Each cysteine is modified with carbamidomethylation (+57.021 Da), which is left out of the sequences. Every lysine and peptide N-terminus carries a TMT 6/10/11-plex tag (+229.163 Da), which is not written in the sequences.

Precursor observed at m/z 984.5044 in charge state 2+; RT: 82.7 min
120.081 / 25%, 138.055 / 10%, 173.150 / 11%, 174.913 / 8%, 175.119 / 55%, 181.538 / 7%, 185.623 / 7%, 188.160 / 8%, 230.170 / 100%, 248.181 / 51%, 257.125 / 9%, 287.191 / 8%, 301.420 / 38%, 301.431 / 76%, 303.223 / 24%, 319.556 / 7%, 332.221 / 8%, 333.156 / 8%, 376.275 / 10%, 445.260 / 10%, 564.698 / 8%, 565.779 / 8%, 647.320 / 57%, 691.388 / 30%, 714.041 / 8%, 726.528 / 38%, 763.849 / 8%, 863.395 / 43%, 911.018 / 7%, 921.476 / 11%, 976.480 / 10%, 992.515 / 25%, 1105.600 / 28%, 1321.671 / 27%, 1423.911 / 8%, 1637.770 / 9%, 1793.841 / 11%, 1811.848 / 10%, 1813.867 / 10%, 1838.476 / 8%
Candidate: TNSDSELATEFANAIR [probable, 90%]
Mods: only the fixed ones
Error: +7.3 ppm
Bond coverage: 8 of 15
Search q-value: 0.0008
Protein's organism: Mus musculus
Neutral mass: 1966.994 Da
Annotated peaks: 120.08 is immonium F | 175.12 is y1+ | 230.17 is tag ion | 257.13 is int. ANA | 303.22 is a1+ | 333.16 is int. FAN | 445.26 is b2+ | 647.32 is b4+ | 691.39 is y6+ | 863.40 is b6+ | 921.48 is y8+ | 976.48 is b7+ | 992.52 is y9+ | 1105.60 is y10+ | 1321.67 is y12+ | 1637.77 is y15+

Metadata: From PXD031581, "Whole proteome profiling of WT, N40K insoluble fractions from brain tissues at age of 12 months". The sample was obtained from Mus musculus. Conditions of this sample: run type: fraction series; material: hippocampus; time: 12 months of age; extract: RIPA-insoluble fraction (8 M urea, 2% SDS); tmt mix: wild type and N40K transgenic; fraction: 32. The proteins had been digested by trypsin. Tandem mass spectra were obtained on Q Exactive HF by means of HCD fragmentation.